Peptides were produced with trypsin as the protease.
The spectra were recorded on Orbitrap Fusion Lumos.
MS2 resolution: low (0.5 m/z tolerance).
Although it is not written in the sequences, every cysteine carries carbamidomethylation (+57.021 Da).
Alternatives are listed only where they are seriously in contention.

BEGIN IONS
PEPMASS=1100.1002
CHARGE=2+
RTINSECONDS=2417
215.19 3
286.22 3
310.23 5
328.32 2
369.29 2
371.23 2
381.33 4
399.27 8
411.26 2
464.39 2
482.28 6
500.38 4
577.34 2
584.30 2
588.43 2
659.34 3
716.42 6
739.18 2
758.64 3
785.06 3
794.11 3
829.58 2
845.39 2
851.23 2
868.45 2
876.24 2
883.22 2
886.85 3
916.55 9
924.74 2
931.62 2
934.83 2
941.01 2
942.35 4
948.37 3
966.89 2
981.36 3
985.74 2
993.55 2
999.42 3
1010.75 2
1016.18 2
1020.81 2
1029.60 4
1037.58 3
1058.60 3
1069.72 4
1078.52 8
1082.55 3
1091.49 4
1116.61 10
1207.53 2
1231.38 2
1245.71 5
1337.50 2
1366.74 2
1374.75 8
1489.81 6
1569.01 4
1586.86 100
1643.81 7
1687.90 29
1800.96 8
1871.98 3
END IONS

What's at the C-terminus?
Arginine, R.

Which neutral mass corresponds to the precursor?
The value is 2198.186 Da, the product of (m/z − 1.00728) and 2.

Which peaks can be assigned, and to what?
  215.19 b2
  310.23 b3-H2O
  328.32 b3
  381.33 b4-H2O
  399.27 b4
  500.38 y5-NH3
  588.43 y6
  659.34 y7
  716.42 y8
  794.11 y16²⁺
  829.58 y9
  916.55 y10
  1029.60 y11
  1116.61 y12
  1245.71 y13
  1374.75 y14
  1489.81 y15
  1586.86 y16
  1687.90 y17
  1800.96 y18
  1871.98 y19

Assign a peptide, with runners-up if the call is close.
1) ITLALTPDEESLSLGAAALTGR | confident, 99%

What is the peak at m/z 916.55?
At m/z 916.55: y10, corresponding to the last 10 residues (SLGAAALTGR), charge 1+.